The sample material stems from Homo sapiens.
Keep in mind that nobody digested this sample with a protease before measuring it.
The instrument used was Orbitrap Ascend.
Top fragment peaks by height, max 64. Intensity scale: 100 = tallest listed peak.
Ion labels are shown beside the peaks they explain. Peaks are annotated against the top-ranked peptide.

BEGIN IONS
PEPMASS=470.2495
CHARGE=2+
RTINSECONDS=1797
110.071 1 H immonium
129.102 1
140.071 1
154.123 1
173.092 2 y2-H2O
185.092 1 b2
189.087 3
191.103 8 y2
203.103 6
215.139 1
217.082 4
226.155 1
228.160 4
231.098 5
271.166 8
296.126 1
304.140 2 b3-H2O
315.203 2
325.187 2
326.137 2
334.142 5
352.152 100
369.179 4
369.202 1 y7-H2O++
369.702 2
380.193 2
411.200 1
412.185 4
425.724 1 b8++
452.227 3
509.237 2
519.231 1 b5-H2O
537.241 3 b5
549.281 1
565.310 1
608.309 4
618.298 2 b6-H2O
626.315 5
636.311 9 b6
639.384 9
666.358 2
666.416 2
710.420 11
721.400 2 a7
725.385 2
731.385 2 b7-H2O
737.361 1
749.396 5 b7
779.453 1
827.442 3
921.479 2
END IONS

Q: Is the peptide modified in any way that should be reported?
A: No, none to report.

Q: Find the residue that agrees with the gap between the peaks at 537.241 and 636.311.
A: It works out to 99.070, which fits valine (V) (residue mass 99.068).

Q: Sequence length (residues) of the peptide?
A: 9 residues in total.

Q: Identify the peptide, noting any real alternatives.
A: SPHSQVLTA (near certain)
Likely also present: TEAPLNPKA, 2+, precursor 470.76. Ions: b2 231.098, y3 315.203, b6 626.315, y6 639.384, y7 710.420